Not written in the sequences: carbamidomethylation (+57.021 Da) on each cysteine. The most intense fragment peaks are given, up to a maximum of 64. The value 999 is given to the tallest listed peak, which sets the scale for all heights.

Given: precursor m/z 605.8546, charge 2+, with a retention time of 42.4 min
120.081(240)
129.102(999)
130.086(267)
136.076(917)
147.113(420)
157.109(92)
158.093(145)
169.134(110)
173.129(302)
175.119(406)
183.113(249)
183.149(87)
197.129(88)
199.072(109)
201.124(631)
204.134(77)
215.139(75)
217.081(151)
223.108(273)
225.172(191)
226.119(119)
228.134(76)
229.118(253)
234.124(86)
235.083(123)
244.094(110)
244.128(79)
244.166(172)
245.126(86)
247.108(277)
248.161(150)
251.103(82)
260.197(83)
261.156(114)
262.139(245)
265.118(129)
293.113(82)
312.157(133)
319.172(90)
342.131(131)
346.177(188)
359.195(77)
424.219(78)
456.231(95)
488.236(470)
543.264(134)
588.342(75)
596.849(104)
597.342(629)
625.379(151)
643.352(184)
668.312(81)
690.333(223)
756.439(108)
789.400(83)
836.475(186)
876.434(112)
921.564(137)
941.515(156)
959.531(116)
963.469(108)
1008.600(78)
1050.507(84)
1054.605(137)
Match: RLNALGPGGLSR (99%)
Elemental formula: C51H91N19O15 | Precursor mass error: +0.4 ppm | Explained intensity: 19% | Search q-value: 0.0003 | Protein: DNA-directed RNA polymerase subunit beta (rpoB, Q73JJ7) | Protein's organism: Treponema denticola | Neutral mass: 1209.695 Da | Order not fixed by the main ion series: N3-A4, P7-G9, L10-S11
Ion assignments: 157.109 [y1-H2O], 158.093 [y1-NH3], 175.119 [y1], 245.126 [y2-NH3], 596.849 [prec-H2O 2+], 597.342 [prec-NH3 2+], 625.379 [b6], 643.352 [y7], 756.439 [y8], 836.475 [b9], 941.515 [y10], 1054.605 [y11]

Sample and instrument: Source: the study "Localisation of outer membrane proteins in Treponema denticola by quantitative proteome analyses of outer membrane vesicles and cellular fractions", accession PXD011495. Material from Treponema denticola ATCC 35405 was analysed. Recorded for this sample: strain: ATCC 35405. Cleavage enzyme: trypsin. Acquired on Q Exactive with HCD.